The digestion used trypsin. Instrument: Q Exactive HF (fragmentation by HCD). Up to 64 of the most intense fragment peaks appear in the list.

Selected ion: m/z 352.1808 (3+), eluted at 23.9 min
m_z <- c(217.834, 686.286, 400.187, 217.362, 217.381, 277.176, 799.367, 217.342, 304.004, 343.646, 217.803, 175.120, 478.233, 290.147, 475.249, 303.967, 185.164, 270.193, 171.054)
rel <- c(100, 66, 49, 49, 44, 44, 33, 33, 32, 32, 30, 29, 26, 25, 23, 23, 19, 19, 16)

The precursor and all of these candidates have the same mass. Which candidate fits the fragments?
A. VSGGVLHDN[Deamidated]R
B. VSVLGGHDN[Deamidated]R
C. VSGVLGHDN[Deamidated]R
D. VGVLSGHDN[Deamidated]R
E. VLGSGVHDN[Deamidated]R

D.

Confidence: 99%
Peaks accounted for:
y1 175.12
y2 290.15
y6++ 343.65
y7++ 400.19
y9++ 478.23
y6 686.29
y7 799.37